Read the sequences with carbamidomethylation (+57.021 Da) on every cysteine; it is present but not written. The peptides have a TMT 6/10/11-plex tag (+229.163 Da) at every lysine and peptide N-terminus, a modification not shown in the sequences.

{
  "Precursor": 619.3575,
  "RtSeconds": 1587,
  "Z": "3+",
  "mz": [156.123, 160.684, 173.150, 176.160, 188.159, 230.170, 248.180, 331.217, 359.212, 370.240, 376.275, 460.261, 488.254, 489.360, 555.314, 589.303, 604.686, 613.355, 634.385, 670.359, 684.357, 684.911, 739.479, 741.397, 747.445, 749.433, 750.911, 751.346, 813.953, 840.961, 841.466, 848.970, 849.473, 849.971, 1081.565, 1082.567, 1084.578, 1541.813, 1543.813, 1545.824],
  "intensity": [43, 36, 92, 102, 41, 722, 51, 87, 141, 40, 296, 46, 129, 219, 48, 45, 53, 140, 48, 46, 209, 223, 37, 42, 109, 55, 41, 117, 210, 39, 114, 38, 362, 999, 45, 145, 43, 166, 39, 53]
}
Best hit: EETYKEQ(+0.98)IK, probability 98%
Modified residues: deamidation on Q7; Chemical formula: C75[13C]12H141N14[15N]3O26; Calculated monoisotopic mass: 1855.0547 Da; Mass error: -2.2 ppm; Share of listed intensity explained: 46%; Cleavages seen: 6 of 8; Protein match: Tropomyosin (A4URH3); Neutral mass: 1855.051 Da
What each peak is: intact tag 230.170, a1 331.217, b1 359.212, y1 376.275, a2 460.261, b2 488.254, y2 489.360, b5++ 555.314, b3 589.303, prec-H2O+++ 613.355, y6++ 634.385, b7++ 684.357, y7++ 684.911, y4 747.445, y8++ 749.433

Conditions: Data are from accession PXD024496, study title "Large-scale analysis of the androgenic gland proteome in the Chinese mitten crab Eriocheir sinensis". The biological source of the sample is Eriocheir sinensis. Conditions of this sample: material: androgenic gland. The digesting enzyme was trypsin. How were the spectra acquired? On Q Exactive HF, using HCD.